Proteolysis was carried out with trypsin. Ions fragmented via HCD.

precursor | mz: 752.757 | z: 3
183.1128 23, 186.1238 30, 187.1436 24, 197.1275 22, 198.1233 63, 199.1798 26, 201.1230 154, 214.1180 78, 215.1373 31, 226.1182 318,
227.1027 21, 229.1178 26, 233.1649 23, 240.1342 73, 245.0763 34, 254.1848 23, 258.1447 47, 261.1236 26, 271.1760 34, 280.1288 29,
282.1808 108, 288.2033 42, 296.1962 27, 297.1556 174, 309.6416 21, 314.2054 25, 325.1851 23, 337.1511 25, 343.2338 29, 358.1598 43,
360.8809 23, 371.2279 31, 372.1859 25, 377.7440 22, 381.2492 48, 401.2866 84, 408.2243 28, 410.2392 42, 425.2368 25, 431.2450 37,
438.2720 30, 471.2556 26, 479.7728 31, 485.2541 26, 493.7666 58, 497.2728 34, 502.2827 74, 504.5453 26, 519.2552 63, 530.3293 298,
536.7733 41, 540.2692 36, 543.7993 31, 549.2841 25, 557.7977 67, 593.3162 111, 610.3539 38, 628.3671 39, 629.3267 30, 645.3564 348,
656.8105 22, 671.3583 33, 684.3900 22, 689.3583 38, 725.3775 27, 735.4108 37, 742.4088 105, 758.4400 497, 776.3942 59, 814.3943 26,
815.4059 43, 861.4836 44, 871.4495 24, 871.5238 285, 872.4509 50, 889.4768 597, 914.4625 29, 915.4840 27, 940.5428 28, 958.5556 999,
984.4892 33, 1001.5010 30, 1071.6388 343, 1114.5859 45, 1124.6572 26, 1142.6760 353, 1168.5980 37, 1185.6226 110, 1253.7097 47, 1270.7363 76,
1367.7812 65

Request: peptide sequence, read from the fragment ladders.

The precursor is at m/z 752.757, its charge is 3+, and its neutral mass is 2255.249 Da.

The y series is read from the C-terminus and starts from water plus a proton (19.018):
y2 288.2033: +269.1855 = a gap that could be L/I + R
y3 401.2866: +113.0833 = L/I
y4 530.3293: +129.0427 = E
y5 645.3564: +115.0271 = D
y6 758.4400: +113.0836 = L/I
y7 871.5238: +113.0838 = L/I
y8 958.5556: +87.0318 = S
y9 1071.6388: +113.0832 = L/I
y10 1142.6760: +71.0372 = A
y11 1270.7363: +128.0603 = Q
y12 1367.7812: +97.0449 = P
From the last y ion to the intact peptide (MH+): 888.48 = residues not identified by this step

Start at 1.007 (a proton) and follow the b series from the N-terminus:
b2 201.1230: +200.1157 = a gap that could be L/I + S, or T + V
b3 258.1447: +57.0217 = G
b4 371.2279: +113.0832 = L/I
b6 628.3671: +257.1392 = a gap that could be E + K, or R + T
b7 742.4088: +114.0417 = N
b8 889.4768: +147.0680 = F
b10 1114.5859: +225.1091 = a gap that could be P + Q
b11 1185.6226: +71.0367 = A

Putting the steps together: [200.1157]GL[257.1392]NFPQALSLLDEL[269.1855]. This is not a full sequence. Leu and Ile weigh the same, so both are written L.

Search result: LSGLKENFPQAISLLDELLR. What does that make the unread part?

200.1157: LS, 200.116 by calculation
257.1392: KE, 257.138 by calculation
269.1855: LR, 269.185 by calculation
Peptide mass: 2255.253 Da (calculated).

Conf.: secure, 99%
Labelled peaks: {"b2-18": 183.1128, "int(PQ-28)": 198.1233, "b2": 201.1230, "int(PQ)": 226.1182, "int(LD)": 229.1178, "b3-18": 240.1342, "int(DE)": 245.0763, "b3": 258.1447, "y2-17": 271.1760, "y2": 288.2033, "int(ISL-18)": 296.1962, "int(PQA)": 297.1556, "int(ISL)": 314.2054, "a4": 343.2338, "int(LDE)": 358.1598, "b4": 371.2279, "int(KEN)": 372.1859, "y3": 401.2866, "int(PQAI)": 410.2392, "b9-17^2": 485.2541, "b9^2": 493.7666, "int(PQAIS)": 497.2728, "int(KENF)": 519.2552, "y4": 530.3293, "b10-17^2": 549.2841, "b10^2": 557.7977, "b11^2": 593.3162, "b6-18": 610.3539, "b6": 628.3671, "y5": 645.3564, "b7-17": 725.3775, "b7": 742.4088, "y6": 758.4400, "a8": 861.4836, "y7": 871.5238, "b8-17": 872.4509, "b8": 889.4768, "y8-18": 940.5428, "y8": 958.5556, "y9": 1071.6388, "b10": 1114.5859, "y10-18": 1124.6572, "y10": 1142.6760, "b11-17": 1168.5980, "b11": 1185.6226, "y11-17": 1253.7097, "y11": 1270.7363, "y12": 1367.7812}